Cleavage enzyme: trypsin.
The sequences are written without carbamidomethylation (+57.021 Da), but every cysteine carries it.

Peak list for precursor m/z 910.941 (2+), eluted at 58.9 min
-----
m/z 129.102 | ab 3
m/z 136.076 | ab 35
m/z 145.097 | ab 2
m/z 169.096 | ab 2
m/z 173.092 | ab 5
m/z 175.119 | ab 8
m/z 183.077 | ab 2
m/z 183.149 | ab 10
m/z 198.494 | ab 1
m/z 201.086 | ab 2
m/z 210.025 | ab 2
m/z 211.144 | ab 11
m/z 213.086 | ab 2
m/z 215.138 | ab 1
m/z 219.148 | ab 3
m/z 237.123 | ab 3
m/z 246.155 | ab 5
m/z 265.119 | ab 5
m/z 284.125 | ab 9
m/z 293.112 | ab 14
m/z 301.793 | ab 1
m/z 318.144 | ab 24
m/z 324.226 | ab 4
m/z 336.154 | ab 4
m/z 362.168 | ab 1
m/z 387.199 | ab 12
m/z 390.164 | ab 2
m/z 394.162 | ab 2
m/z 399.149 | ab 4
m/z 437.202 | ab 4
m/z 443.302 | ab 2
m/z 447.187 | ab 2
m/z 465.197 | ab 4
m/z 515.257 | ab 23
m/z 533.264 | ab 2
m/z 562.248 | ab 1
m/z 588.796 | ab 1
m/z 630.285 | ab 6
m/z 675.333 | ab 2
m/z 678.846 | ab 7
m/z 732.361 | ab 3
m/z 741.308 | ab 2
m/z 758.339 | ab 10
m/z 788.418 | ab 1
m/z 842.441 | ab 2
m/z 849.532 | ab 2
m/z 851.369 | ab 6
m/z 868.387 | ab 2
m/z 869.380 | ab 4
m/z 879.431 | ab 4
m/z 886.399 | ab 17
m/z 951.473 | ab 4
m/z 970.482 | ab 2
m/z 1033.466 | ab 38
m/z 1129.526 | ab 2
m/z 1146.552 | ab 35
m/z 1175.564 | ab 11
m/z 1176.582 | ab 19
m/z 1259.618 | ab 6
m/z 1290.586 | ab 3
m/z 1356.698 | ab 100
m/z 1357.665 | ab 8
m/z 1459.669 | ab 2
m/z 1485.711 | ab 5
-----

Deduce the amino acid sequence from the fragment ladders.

Precursor at m/z 910.941 and 2+, hence neutral mass 1819.867 Da.

y series, read from the C-terminus, starting from water plus a proton (19.018):
y1 175.119: +156.101 = R
y3 387.199: +212.080 = a mass that would fit D + P
y 515.257: +128.058 = a mass that would fit Q, or A + G
y 630.285: +115.028 = D
y 758.339: +128.054 = Q
y 886.399: +128.060 = Q
y 1033.466: +147.067 = F
y 1146.552: +113.086 = L/I
y 1259.618: +113.066 = L/I
y 1485.711: +226.093 = a mass that would fit E + P
From the final y ion to the whole peptide (MH+): 335.16 = a gap of unknown composition

The b series is read from the N-terminus and starts from a proton (1.007):
b2 173.092: +172.085 = a mass that would fit A + T
b3 336.154: +163.062 = Y
b4 465.197: +129.043 = E
b5 562.248: +97.051 = P
b6 675.333: +113.085 = L/I
b7 788.418: +113.085 = L/I

What the steps support is {172.085}YEPLLFQQD{128.058}{212.080}R; they leave the rest open. Read L as L or I.

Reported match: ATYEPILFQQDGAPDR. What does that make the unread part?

Gap 172.085 -> AT (172.085)
Gap 128.058 -> GA (128.059)
Gap 212.080 -> PD (212.080)
Whole peptide: calculated 1819.874 Da, measured 1819.867.

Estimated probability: 99%
What each peak is: 136.076 is immonium Y | 145.097 is a2 | 169.096 is AP internal | 173.092 is b2 | 175.119 is y1 | 183.149 is PI-CO internal | 211.144 is PI internal | 213.086 is PD internal | 237.123 is TY-CO internal | 265.119 is TY internal | 284.125 is APD internal | 293.112 is YE internal | 318.144 is b3-H2O | 324.226 is PIL internal | 336.154 is b3 | 387.199 is y3 | 390.164 is YEP internal | 394.162 is TYE internal | 437.202 is a4 | 447.187 is b4-H2O | 465.197 is b4 | 515.257 is y5 | 562.248 is b5 | 630.285 is y6 | 675.333 is b6 | 678.846 is y12 2+ | 741.308 is y7-NH3 | 758.339 is y7 | 788.418 is b7 | 868.387 is y8-H2O | 869.380 is y8-NH3 | 886.399 is y8 | 1033.466 is y9 | 1129.526 is y10-NH3 | 1146.552 is y10 | 1259.618 is y11 | 1356.698 is y12 | 1485.711 is y13